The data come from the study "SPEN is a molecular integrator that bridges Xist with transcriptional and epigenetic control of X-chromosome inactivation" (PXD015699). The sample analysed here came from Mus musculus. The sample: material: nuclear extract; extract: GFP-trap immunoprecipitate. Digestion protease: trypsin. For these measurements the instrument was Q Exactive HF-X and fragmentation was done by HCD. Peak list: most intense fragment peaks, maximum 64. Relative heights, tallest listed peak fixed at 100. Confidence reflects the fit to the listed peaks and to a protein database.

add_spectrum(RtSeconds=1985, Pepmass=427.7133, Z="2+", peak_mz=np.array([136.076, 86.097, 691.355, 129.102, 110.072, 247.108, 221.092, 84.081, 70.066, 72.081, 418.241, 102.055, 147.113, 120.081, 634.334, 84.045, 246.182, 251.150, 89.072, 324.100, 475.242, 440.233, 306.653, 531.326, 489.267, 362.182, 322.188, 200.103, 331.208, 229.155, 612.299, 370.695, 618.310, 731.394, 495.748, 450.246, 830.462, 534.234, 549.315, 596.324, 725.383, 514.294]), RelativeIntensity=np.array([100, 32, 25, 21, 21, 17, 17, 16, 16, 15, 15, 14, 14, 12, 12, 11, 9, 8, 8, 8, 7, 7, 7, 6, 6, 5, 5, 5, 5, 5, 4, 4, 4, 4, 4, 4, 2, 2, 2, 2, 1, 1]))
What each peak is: 331.208 y3, 418.241 y4, 531.326 y5, 634.334 y6, 691.355 y7, 221.092 b2, 324.100 b3, 514.294 y5-NH3, 72.081 immonium V, 86.097 immonium L/I, 136.076 immonium Y
Rank 1: YGCLSGVR (99%)
Modified residues: none; Formula: C36H59N11O11S; Precursor error: +0.5 ppm; Matched intensity: 49%; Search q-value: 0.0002; Precursor neutral mass: 853.412 Da; Order not fixed by the main ion series: G6-R8
Likely interfering peptide: AQIHVLEGGEVK, charge 3, m/z 427.24; its peaks: 147.113 y1, 200.103 b2, 246.182 y2, 450.246 b4, 489.267 y5, 549.315 b5, 618.310 y6, 731.394 y7, 830.462 y8